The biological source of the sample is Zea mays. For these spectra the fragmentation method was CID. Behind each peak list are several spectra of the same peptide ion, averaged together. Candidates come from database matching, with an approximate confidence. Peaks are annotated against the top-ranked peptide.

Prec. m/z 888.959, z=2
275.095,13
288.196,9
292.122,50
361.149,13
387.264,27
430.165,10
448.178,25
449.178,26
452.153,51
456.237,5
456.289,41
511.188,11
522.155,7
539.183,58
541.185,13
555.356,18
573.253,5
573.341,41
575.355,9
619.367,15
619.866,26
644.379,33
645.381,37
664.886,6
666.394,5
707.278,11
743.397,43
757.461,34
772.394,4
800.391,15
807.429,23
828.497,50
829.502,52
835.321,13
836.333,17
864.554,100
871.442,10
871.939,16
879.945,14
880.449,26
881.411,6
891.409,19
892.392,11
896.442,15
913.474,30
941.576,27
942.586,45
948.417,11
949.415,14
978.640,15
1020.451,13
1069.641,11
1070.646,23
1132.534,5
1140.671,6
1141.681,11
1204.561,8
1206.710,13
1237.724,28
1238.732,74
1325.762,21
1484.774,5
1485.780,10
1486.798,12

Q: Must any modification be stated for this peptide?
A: Yes, record carbamidomethylation on C3 and deamidation on Q7.

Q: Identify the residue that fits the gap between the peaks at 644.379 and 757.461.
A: The observed gap, 113.082, agrees with the residue mass of leucine or isoleucine (L/I), 113.084.

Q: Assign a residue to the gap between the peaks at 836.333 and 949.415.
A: The peaks are 113.082 apart, matching leucine or isoleucine (L/I) with residue mass 113.084.

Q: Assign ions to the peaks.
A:
288.196	y2+
387.264	y3+
573.341	y4+
644.379	y5+
757.461	y6+
828.497	y7+
941.576	y8+
1070.646	y9+
1141.681	y10+
1238.732	y11+
619.866	y11++
1325.762	y12+
1485.780	y13+
743.397	y13++
807.429	y14++
292.122	b2+
452.153	b3+
539.183	b4+
707.278	b6+
836.333	b7+
949.415	b8+
1020.451	b9+
1204.561	b11+
275.095	b2-NH3+
522.155	b4-NH3+
511.188	a4+
879.945	precursor-H2O++
880.449	precursor-NH3++
829.502	y7+ iso1
1486.798	y13+ iso1

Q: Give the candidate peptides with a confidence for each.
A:
1) YQC[+57.0215]SPAQ[+0.9840]LALAWVLR (confident, 99%)

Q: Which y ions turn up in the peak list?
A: y2, y3, y4, y5, y6, y7, y8, y9, y10, y11, y12, y13 and y14.

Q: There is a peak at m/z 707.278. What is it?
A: The signal at m/z 707.278 is annotated b6+: the first 6 residues (YQCSPA), charge 1+.